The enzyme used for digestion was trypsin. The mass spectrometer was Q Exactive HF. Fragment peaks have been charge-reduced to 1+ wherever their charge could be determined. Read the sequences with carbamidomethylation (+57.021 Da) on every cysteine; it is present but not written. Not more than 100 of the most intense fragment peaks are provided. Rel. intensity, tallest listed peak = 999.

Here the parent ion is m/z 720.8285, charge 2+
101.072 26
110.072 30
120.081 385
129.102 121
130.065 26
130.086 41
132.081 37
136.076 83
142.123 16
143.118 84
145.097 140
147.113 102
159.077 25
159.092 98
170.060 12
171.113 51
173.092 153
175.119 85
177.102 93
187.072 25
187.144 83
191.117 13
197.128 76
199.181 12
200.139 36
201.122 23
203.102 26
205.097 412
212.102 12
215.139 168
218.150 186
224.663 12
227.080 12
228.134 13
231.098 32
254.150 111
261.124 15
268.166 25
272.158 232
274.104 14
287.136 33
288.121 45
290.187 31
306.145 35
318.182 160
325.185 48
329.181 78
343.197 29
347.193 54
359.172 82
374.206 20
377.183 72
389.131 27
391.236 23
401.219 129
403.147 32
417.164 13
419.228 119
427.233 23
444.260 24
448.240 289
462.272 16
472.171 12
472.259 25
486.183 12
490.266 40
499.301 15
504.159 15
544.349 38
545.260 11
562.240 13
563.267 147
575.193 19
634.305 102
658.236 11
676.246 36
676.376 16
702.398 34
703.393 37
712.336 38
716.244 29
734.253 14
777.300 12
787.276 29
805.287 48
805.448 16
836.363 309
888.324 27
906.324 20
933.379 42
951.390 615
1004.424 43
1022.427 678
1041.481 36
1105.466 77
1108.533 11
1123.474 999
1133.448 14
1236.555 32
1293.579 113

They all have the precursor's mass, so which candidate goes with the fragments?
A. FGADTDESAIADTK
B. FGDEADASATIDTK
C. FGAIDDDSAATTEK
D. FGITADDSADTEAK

Choice D (FGITADDSADTEAK).

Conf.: confident
Labelled peaks:
120.081: imm F
129.102: y1-H2O
130.086: y1-NH3
143.118: GI-CO internal
145.097: TA-CO internal
147.113: y1
159.077: SA internal
171.113: GI internal
173.092: TA internal
177.102: a2
187.072: AD internal
187.144: IT-CO internal
197.128: IT-H2O internal
200.139: y2-H2O
201.122: y2-NH3
203.102: TE-CO internal
205.097: b2
215.139: IT internal
218.150: y2
231.098: TE internal
254.150: GIT-H2O internal
272.158: GIT internal
274.104: DSA internal
288.121: TAD internal
290.187: a3
318.182: b3
329.181: y3-H2O
343.197: GITA internal
347.193: y3
389.131: ADDS internal
391.236: a4
401.219: b4-H2O
403.147: TADD internal
417.164: ADTE internal
419.228: b4
448.240: y4
462.272: a5
472.259: b5-H2O
490.266: b5
545.260: y5-H2O
562.240: y11 2+
563.267: y5
634.305: y6
836.363: y8
933.379: y9-H2O
951.390: y9
1004.424: y10-H2O
1022.427: y10
1105.466: y11-H2O
1123.474: y11
1236.555: y12
1293.579: y13